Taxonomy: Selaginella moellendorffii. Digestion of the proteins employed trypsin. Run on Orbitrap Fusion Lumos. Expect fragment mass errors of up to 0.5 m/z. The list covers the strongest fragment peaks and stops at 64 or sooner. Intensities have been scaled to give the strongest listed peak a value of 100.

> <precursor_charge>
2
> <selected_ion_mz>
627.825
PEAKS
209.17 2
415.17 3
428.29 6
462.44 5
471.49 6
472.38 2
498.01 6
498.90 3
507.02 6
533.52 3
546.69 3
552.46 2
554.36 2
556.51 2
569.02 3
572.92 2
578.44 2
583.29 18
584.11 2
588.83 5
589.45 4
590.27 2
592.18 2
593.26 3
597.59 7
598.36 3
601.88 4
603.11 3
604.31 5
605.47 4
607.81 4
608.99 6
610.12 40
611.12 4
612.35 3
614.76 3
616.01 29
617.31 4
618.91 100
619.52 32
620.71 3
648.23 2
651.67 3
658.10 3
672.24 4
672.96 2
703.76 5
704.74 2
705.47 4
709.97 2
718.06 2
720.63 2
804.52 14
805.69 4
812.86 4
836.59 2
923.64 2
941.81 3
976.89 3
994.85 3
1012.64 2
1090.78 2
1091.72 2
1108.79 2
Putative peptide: EIAHTVANSANK
P(correct): 99%
Other candidates: n/a
Cleavages seen: 4 of 11
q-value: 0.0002
Stretches of unproven order: E1-H4, T5-V6, S9-K12
Annotation: 533.52 = y5; 604.31 = y6; 804.52 = y8; 836.59 = b8; 1091.72 = b11-NH3; 618.91 = precursor-H2O²⁺; 805.69 = y8+i